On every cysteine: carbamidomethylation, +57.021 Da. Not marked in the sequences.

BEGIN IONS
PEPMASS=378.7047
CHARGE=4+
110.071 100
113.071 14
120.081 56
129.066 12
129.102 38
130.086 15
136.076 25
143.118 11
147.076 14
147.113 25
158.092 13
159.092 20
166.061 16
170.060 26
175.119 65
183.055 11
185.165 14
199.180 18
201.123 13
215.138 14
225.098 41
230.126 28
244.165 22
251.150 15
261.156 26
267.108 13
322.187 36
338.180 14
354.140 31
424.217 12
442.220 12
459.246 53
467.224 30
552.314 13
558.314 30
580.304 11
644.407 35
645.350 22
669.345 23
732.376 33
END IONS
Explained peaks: y1 = 175.119, y2 = 322.187, y3 = 459.246, y3(2+) = 230.126, y4 = 558.314, y5 = 645.350, y6 = 732.376, b2 = 201.123, b3 = 338.180, b4 = 467.224, b5 = 580.304, b12(2+) = 669.345, y1-NH3 = 158.092, y3-NH3 = 442.220, a5 = 552.314, internal SH = 225.098, internal HE = 267.108, internal SHE = 354.140, imm H = 110.071, imm F = 120.081
Possible peptides:
1. LSHELLSSSVHFR	confident, 99%
PTMs: none
Formula: C67H106N20O20
Theoretical neutral mass: 1510.7892 Da
Error: +0.3 ppm
Stretches of unproven order: L1-S2, L6-S7

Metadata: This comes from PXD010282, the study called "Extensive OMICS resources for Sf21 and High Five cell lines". The study's record names Spodoptera frugiperda and Trichoplusia ni. Sample conditions: strain: Sf21; material: cells; extract: tryptic peptides, high pH reversed-phase prefractionated; method: MaxQuant Andromeda peak list, HCD FTMS. Protease: trypsin. Note that fragments of known charge are reported as if singly charged.